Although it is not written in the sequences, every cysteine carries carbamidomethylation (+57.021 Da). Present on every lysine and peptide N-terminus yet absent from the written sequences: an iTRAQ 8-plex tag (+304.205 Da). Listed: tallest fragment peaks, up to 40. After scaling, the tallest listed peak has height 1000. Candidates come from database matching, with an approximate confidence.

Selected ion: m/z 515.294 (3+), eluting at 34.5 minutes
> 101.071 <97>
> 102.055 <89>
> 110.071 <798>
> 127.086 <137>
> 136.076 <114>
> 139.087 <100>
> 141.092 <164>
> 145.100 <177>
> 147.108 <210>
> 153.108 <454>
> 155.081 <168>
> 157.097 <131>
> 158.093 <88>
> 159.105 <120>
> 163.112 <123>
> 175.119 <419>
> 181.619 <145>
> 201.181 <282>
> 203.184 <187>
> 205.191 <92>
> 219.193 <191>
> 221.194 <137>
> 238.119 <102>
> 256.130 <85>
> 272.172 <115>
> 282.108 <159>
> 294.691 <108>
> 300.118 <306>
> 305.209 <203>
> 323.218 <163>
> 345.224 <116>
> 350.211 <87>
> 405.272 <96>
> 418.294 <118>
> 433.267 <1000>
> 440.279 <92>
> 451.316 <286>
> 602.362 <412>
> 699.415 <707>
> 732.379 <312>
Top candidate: QPSDLPGTVAVR (very strong)
PTMs: only the fixed ones
Molecular formula: C60[13C]7H114N19[15N]O21
Theoretical neutral mass: 1542.8673 Da
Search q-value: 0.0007
Precursor neutral mass: 1542.860 Da
Order not fixed by the main ion series: P2-D4, G7-V9, A10-V11
Peaks accounted for: 175.119 y1 +R; 345.224 y3 +AV; 602.362 y6 +GTV; 699.415 y7 +P; 350.211 y7++; 433.267 b1 +Q; 732.379 b4 +PSD; 158.093 y1-NH3; 405.272 a1; 238.119 int. PGT-H2O; 256.130 int. PGT; 282.108 int. PSD-H2O; 300.118 int. PSD; 101.071 imm(Q)

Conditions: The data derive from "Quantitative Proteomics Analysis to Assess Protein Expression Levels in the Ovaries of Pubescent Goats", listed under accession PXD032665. The material is from Capra hircus. Recorded for this sample: strain: Anhui white goat; material: ovary; itraq mix: prepubertal and pubertal ovaries. Proteins were cut into peptides with trypsin. Data acquired on Q Exactive HF.